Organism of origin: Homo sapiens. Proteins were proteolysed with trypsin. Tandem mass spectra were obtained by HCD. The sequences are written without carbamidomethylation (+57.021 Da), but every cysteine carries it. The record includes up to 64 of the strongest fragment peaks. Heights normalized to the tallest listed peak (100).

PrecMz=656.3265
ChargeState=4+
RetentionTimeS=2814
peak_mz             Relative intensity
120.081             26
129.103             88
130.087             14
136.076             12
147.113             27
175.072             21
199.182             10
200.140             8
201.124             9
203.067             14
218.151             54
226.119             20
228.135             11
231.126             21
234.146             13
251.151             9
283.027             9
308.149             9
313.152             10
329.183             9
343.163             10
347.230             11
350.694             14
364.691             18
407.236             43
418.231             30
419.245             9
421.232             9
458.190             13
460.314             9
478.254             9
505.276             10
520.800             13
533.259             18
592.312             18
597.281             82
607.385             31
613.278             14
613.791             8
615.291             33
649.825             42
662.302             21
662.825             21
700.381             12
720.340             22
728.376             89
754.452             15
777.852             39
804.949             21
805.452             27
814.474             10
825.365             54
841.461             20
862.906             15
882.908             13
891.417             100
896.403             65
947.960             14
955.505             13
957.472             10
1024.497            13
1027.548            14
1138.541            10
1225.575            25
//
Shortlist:
1. DSFKHLIGGLDDVSNKAYEDAEAK: 0.99
Mods: none; Formula: C114H176N30O41; Monoisotopic mass: 2621.2609 Da; Mass error: +6.1 ppm; Matched intensity: 76%; Bond coverage: 19 of 23; Source protein: cGMP-dependent protein kinase 1 (PRKG1, Q13976); Location: 319-342; Stretches of unproven order: D1-S2, F3-H5, A21-E22
Annotation:
120.081: imm F
129.103: y1-18
130.087: y1-17
136.076: imm Y
147.113: y1
175.072: a2
200.140: y2-18
201.124: y2-17
203.067: b2
218.151: y2
228.135: internal-IGG
251.151: internal-HL
308.149: b5^2
329.183: y3-18
343.163: internal-GGLD
364.691: b6^2
418.231: y4
421.232: b7^2
478.254: b9^2
533.259: y5
592.312: b11^2
597.281: b5-18
615.291: b5
649.825: b12^2
662.302: y6
662.825: y12^2
700.381: a6
720.340: y13^2
728.376: b6
777.852: y14^2
825.365: y7
841.461: b7
862.906: y16^2
882.908: y17-17^2
891.417: y17^2
896.403: y8
947.960: y18^2
955.505: b9
1024.497: y9
1138.541: y10
1225.575: y11